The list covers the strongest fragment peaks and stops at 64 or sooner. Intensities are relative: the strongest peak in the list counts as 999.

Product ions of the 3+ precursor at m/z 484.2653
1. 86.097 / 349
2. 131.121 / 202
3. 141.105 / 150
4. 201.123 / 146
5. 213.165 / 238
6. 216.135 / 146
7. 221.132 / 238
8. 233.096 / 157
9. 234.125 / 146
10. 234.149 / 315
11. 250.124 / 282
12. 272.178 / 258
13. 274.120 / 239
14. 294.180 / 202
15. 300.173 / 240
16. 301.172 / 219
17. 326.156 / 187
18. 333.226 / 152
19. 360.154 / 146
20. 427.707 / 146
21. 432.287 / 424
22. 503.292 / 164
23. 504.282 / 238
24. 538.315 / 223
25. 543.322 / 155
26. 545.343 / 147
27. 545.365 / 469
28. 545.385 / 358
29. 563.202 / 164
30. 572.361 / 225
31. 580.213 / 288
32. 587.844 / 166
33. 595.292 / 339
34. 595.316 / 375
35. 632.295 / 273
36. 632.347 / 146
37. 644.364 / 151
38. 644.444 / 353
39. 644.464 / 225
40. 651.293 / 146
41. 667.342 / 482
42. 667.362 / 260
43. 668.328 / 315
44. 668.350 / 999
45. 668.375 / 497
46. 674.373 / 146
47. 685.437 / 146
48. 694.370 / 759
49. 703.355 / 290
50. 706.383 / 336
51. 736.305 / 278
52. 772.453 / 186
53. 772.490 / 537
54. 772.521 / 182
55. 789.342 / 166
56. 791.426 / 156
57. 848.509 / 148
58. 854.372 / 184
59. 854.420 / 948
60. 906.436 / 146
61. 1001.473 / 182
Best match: TFNC[+57.0215]GVGAVLVVSK (0.99)
Modified residues: carbamidomethylation on C4 | Chemical formula: C64H107N17O19S | Theoretical neutral mass: 1449.7650 Da | Mass error: +6.3 ppm | Matched intensity: 24% | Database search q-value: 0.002 | Organism: Homo sapiens | Precursor neutral mass: 1449.774 Da
Labelled peaks:
ion	m/z
y2	234.149
y4	432.287
y5	545.365
y6	644.444
y8	772.490
b5	580.213
b7	736.305
y2-18	216.135
b5-17	563.202
b8-18	789.342
b10-18	1001.473
a2	221.132
imm. L/I	86.097

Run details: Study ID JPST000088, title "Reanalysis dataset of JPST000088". The sample material stems from Homo sapiens. Digestion protease: trypsin. The mass spectrometer used for acquisition was TripleTOF 5600.